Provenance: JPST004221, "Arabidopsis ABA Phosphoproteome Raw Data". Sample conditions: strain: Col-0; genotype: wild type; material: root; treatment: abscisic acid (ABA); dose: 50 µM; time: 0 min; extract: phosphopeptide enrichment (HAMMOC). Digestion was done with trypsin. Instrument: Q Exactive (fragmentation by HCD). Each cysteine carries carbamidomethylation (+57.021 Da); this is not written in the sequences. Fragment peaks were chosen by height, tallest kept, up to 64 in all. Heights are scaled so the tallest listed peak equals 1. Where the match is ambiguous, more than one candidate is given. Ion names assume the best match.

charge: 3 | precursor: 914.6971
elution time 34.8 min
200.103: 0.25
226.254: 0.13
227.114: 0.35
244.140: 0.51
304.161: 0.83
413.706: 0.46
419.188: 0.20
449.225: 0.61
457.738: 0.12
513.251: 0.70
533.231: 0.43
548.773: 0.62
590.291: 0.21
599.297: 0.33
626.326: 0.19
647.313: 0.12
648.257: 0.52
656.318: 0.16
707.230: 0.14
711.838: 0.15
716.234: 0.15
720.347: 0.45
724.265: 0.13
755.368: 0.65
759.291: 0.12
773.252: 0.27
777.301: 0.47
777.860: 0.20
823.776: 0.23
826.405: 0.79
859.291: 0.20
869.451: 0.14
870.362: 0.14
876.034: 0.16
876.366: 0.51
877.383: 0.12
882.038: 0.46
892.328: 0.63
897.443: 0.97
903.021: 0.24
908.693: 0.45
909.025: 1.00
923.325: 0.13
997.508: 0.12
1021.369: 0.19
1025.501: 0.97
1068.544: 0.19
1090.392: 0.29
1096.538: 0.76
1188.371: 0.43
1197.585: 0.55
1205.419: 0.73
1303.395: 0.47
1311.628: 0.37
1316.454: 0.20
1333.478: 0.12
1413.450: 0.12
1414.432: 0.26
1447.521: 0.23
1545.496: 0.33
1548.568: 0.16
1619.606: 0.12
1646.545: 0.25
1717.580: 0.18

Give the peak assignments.
m/z 304.161: y2 +ER
m/z 419.188: y3 +D
m/z 533.231: y4 +N
m/z 648.257: y5 +D
m/z 777.301: y6 +E
m/z 892.328: y7 +D
m/z 1021.369: y8 +E
m/z 1188.371: y9 +S[Phospho]
m/z 1303.395: y10 +D
m/z 716.234: y11^2 +Q
m/z 1545.496: y12 +N
m/z 773.252: y12^2
m/z 1646.545: y13 +T
m/z 823.776: y13^2
m/z 1717.580: y14 +A
m/z 859.291: y14^2
m/z 923.325: y15^2 +Q
m/z 244.140: b2 +SR
m/z 626.326: b6
m/z 755.368: b7 +E
m/z 826.405: b8 +A
m/z 413.706: b8^2
m/z 897.443: b9 +A
m/z 449.225: b9^2
m/z 1025.501: b10 +Q
m/z 1096.538: b11 +A
m/z 548.773: b11^2
m/z 1197.585: b12 +T
m/z 599.297: b12^2
m/z 1311.628: b13 +N
m/z 656.318: b13^2
m/z 720.347: b14^2 +Q
m/z 777.860: b15^2 +D
m/z 759.291: y6-H2O
m/z 1090.392: y9-H3PO4
m/z 1205.419: y10-H3PO4
m/z 1333.478: y11-H3PO4
m/z 1413.450: y11-H2O
m/z 1414.432: y11-NH3
m/z 707.230: y11-H2O^2
m/z 1447.521: y12-H3PO4
m/z 724.265: y12-H3PO4^2
m/z 1548.568: y13-H3PO4
m/z 1619.606: y14-H3PO4
m/z 227.114: b2-NH3
m/z 590.291: b12-H2O^2
m/z 647.313: b13-H2O^2
m/z 711.838: b14-NH3^2
m/z 869.451: a9
m/z 997.508: a10
m/z 1068.544: a11
m/z 882.038: parent-H3PO4^3
m/z 908.693: parent-H2O^3
m/z 909.025: parent-NH3^3
m/z 200.103: int(AQ)

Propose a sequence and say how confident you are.
SRPGDLEAAQATNQDS[Phospho]EDEDNDER
Confidence: secure, 99%

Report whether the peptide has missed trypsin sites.
No missed sites.